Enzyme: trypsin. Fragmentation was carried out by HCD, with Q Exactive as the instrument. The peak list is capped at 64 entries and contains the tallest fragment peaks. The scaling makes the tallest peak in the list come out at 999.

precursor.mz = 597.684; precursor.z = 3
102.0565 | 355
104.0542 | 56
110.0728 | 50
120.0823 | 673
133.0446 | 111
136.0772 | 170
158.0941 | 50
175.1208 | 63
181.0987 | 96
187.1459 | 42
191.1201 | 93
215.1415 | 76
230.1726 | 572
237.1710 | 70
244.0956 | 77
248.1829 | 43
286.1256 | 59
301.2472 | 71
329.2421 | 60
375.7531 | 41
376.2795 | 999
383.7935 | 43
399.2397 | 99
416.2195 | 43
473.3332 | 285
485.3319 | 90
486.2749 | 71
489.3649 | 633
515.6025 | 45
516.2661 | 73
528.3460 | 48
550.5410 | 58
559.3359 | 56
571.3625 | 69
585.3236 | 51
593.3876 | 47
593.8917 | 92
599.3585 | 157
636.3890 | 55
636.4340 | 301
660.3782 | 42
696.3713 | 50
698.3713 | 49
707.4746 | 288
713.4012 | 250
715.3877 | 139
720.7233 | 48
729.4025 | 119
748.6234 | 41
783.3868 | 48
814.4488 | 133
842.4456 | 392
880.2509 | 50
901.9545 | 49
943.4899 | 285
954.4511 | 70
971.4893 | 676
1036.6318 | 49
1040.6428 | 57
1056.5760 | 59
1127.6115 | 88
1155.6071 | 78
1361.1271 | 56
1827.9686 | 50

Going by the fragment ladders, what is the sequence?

The 3+ precursor ion, m/z 597.684, has neutral mass 1790.030 Da.

The y series is read from the C-terminus and starts from water plus a proton (19.018):
y1 376.2795: +357.2617 = K(+229.16)
y2 489.3649: +113.0854 = L/I
y3 636.4340: +147.0691 = F
y4 707.4746: +71.0406 = A
From the last y ion to the whole peptide (MH+): 1083.56 = a gap, left open

Stepping through the b ions from the N-terminus, beginning from a proton (1.007):
b? 399.2397: +398.2324 = a gap, left open
b? 486.2749: +87.0352 = S
b? 599.3585: +113.0836 = L/I
b? 713.4012: +114.0427 = N
b? 842.4456: +129.0444 = E
b? 971.4893: +129.0437 = E
b? 1155.6071: +184.1178 = possibly A + L/I (order not shown)
From the final b ion to the full peptide (MH+, water subtracted): 617.42 = a gap, left open

Given the precursor mass, the b ion at 971.4893 and the y ion at 707.4746 break bonds that are 113.08 apart: L/I

These singly charged ions give only part of the sequence: [398.2324]SLNEELAFLK[TMT6plex]. L stands for leucine or isoleucine, which have the same mass.

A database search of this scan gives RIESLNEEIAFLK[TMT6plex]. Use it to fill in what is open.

- RIE: calculated 398.228, observed 398.2324
Peptide mass: 1790.014 Da (calculated).

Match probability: 0.99
Fragment matches:
- imm(E), 102.0565
- imm(F), 120.0823
- b3-H2O^2+, 191.1201
- whole tag, 230.1726
- internal NE, 244.0956
- y1, 376.2795
- b3, 399.2397
- b4, 486.2749
- y2, 489.3649
- a5, 571.3625
- b5, 599.3585
- y3, 636.4340
- b6-NH3, 696.3713
- y4, 707.4746
- b6, 713.4012
- a7, 814.4488
- b7, 842.4456
- a8, 943.4899
- b8, 971.4893
- a10, 1127.6115
- b10, 1155.6071